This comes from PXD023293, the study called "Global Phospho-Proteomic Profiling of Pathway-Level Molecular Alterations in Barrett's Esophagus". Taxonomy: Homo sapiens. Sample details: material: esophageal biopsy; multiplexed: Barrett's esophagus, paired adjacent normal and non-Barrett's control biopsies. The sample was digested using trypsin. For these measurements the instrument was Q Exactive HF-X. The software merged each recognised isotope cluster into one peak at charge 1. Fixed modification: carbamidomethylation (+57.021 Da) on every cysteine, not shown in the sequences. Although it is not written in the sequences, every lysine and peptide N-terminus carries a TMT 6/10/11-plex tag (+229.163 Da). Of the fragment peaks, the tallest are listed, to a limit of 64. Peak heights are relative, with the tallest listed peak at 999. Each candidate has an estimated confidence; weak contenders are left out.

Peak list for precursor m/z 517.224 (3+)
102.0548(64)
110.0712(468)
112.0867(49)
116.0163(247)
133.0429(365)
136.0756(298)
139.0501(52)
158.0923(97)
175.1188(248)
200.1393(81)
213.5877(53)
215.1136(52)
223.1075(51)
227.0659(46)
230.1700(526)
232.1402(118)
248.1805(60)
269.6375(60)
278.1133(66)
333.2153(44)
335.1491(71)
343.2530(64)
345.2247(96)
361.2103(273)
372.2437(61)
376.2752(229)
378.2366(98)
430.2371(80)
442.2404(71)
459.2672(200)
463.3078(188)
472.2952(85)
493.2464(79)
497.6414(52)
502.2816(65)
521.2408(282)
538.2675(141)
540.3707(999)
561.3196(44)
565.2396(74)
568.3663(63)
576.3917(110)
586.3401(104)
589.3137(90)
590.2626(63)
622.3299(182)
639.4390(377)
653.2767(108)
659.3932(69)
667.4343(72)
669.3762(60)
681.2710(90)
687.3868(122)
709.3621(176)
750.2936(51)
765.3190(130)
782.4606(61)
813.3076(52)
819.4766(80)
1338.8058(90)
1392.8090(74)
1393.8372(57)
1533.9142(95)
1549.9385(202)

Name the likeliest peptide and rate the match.
* MCCCSYNIGR 0.99

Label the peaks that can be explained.
230.17	whole tag
133.04	immonium C(cam)
136.08	immonium Y
521.24	b2
361.21	b1
175.12	y1
459.27	y4
622.33	y5
709.36	y6
232.14	y2
653.28	a3
158.09	y1-NH3
345.22	y3
681.27	b3
493.25	a2
442.24	y4-NH3
215.11	y2-NH3
112.09	immonium R-NH3
333.22	a1

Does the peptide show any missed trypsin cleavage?
Zero.

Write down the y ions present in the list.
y1, y2, y3, y4, y5 and y6.